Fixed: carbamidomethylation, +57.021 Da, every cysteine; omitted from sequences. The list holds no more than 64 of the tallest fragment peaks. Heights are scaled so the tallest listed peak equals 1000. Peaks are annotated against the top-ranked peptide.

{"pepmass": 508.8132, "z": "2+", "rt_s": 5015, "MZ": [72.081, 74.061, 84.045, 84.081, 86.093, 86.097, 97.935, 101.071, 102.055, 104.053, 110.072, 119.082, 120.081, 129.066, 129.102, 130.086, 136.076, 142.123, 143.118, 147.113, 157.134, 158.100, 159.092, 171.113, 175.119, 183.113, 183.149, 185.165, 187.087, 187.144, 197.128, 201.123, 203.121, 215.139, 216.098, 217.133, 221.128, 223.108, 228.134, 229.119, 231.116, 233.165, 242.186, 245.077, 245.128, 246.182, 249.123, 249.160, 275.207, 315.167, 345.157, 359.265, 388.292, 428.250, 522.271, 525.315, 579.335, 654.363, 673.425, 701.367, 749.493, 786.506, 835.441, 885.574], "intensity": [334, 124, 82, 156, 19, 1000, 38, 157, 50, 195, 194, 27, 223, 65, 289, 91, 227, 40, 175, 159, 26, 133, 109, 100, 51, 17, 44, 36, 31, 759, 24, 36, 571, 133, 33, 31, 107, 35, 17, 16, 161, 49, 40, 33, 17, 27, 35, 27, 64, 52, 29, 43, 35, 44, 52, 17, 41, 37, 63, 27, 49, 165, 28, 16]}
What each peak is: 147.113 is y1 +K, 246.182 is y2 +V, 359.265 is y3 +L, 673.425 is y6 +NSI, 786.506 is y7 +I, 885.574 is y8 +V, 231.116 is b2 +MV, 129.102 is y1-H2O, 130.086 is y1-NH3, 203.121 is a2, 315.167 is INS internal, 428.250 is INSI internal, 72.081 is imm(V), 84.081 is imm(K-NH3), 86.097 is imm(L/I), 104.053 is imm(M)
Best match: MVINSILVK
Assignment confidence: 0.99
Modifications: none | Formula: C46H85N11O12S | Monoisotopic mass: 1015.6100 Da | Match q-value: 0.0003 | Protein match: AP-3 complex subunit beta C-terminal domain-containing protein (NEMVEDRAFT_v1g132142, A7SUC1) | Neutral mass: 1015.612 Da | Residues the ladder does not order: N4-I6

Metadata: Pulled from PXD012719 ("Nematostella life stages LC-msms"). This sample is of Nematostella vectensis origin. Cleavage enzyme: trypsin. Spectra were acquired by HCD fragmentation; the instrument was Q Exactive.